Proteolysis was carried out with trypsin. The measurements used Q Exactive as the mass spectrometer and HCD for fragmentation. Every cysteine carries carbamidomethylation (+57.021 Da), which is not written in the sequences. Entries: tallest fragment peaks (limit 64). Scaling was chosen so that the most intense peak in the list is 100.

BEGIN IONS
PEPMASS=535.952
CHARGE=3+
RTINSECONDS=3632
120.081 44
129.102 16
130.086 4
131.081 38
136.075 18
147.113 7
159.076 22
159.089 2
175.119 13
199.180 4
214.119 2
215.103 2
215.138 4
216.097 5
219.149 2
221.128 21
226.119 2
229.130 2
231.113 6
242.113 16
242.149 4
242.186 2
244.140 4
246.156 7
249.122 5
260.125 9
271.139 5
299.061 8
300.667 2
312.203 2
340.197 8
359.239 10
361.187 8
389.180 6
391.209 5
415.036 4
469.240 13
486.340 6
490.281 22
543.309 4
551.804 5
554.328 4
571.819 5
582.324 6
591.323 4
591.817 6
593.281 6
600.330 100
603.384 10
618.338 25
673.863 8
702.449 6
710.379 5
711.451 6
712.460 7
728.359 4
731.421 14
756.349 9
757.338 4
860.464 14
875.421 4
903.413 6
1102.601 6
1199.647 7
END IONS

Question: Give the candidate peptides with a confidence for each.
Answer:
* SATFPK[+114.0429]EIQMLAR 99%

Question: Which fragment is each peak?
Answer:
mz,ion
175.119,y1
246.156,y2
359.239,y3
490.281,y4
618.338,y5
731.421,y6
860.464,y7
1102.601,y8
551.804,y8^2
1199.647,y9
600.330,y9^2
673.863,y10^2
159.076,b2
260.125,b3
875.421,b7
229.130,y2-NH3
591.323,y9-H2O^2
591.817,y9-NH3^2
242.113,b3-H2O
389.180,b4-H2O
131.081,a2
221.128,int TF-CO
231.113,int TF-H2O
242.149,int IQ
249.122,int TF
312.203,int PK[+114.0429]-CO
340.197,int PK[+114.0429]
469.240,int PK[+114.0429]E
582.324,int PK[+114.0429]EI
710.379,int PK[+114.0429]EIQ
120.081,immonium F

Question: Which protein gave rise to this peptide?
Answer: Putative ATP-dependent RNA helicase Pl10 (D1Pas1, P16381), residues 381 to 393; the same sequence is also encoded elsewhere (other genes: 2).

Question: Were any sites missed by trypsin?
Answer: None present.